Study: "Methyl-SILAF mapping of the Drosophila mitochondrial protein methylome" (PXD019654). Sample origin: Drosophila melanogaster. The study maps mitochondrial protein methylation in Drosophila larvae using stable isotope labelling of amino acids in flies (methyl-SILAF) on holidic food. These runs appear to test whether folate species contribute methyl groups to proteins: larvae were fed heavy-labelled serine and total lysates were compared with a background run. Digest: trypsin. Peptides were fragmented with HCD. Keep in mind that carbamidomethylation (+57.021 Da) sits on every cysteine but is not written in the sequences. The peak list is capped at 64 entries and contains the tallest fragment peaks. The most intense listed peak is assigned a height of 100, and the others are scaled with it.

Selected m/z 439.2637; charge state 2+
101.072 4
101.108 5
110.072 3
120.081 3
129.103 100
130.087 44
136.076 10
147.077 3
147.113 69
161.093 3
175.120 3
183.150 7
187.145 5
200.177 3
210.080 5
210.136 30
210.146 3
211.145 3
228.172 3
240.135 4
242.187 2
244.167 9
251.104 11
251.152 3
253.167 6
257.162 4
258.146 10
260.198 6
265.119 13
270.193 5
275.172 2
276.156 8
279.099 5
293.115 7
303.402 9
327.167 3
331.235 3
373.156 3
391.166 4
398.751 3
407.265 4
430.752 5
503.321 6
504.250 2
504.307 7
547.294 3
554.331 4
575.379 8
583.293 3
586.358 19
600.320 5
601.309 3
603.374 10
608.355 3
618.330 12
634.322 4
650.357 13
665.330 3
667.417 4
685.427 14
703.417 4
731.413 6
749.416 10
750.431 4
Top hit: KVM(+15.99)ATALK (very high, 99%)
Modifications: oxidation on M3 | Molecular formula: C38H72N10O11S | Bonds covered: 5 of 7 | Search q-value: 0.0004 | Protein match: ATP synthase subunit O, mitochondrial (ATPsynO, Q24439) | Position in protein: 82-89 | Protein's organism: Drosophila melanogaster | Neutral mass: 876.513 Da | Residues whose order the peaks leave open: K1-V2, A4-T5
Annotation:
* 101.108 = a1
* 129.103 = y1-H2O
* 130.087 = y1-NH3
* 147.113 = y1
* 200.177 = a2
* 211.145 = b2-NH3
* 228.172 = b2
* 242.187 = y2-H2O
* 260.198 = y2
* 331.235 = y3
* 391.166 = M(+15.99)ATA internal
* 407.265 = p-CH4SO++
* 430.752 = p-NH3++
* 503.321 = y5
* 547.294 = b5
* 554.331 = b6-CH4SO
* 586.358 = y6-CH4SO
* 600.320 = b6-H2O
* 601.309 = b6-NH3
* 618.330 = b6
* 650.357 = y6
* 667.417 = b7-CH4SO
* 685.427 = y7-CH4SO
* 703.417 = a7
* 731.413 = b7